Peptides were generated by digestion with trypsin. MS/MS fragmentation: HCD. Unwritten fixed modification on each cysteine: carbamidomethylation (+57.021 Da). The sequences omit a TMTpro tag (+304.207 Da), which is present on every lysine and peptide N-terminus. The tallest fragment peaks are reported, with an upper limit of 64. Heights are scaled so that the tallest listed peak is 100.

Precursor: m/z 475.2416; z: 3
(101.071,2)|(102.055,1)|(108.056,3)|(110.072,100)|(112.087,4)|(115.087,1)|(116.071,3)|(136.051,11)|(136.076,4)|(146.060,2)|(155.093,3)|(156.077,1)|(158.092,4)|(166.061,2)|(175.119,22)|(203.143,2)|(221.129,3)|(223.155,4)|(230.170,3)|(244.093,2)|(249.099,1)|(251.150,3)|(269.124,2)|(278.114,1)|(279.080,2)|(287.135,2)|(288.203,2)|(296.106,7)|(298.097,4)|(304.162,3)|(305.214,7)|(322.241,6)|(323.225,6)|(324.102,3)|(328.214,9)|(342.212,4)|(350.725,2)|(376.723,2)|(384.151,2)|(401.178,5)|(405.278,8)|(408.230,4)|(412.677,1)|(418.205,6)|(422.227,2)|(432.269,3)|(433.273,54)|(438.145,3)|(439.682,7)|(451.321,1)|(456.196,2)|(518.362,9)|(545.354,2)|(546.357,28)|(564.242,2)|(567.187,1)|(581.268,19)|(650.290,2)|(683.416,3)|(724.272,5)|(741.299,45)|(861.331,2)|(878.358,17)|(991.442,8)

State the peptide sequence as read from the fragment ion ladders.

Charge 3+ and m/z 475.2416 put the neutral mass of the precursor at 1422.703 Da.

Here is the y series, read from the C-terminus and starting from water plus a proton (19.018):
y1 175.119: +156.101 = R
y2 304.162: +129.043 = E
y3 418.205: +114.043 = N
y4 581.268: +163.063 = Y
y5 741.299: +160.031 = C(+57.02)
y6 878.358: +137.059 = H
y7 991.442: +113.084 = L/I
Intact peptide (MH+) less the final y ion: 432.27 = Q with the terminal +304.21

b series, N-terminal end first, starting from the mass of a proton (1.007):
b1 433.273: +432.266 = Q with the terminal +304.21
b2 546.357: +113.084 = L/I
b3 683.416: +137.059 = H

It matches QLHCYNER, which is 1422.700 Da by calculation. Note that the steps do not separate L from I.

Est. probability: 99%
Peaks accounted for:
175.119,y1
304.162,y2
418.205,y3
581.268,y4
741.299,y5
878.358,y6
439.682,y6^2
991.442,y7
433.273,b1
546.357,b2
683.416,b3
342.212,b3^2
422.227,b4^2
158.092,y1-NH3
287.135,y2-NH3
401.178,y3-NH3
564.242,y4-NH3
724.272,y5-NH3
861.331,y6-NH3
405.278,a1
518.362,a2
223.155,int(LH-CO)
244.093,int(NE)
251.150,int(LH)
278.114,int(YN)
296.106,int(CY-CO)
298.097,int(HC)
324.102,int(CY)
438.145,int(CYN)
567.187,int(CYNE)
101.071,imm(Q)
102.055,imm(E)
110.072,imm(H)
112.087,imm(R-NH3)
136.076,imm(Y)
305.214,cleaved tag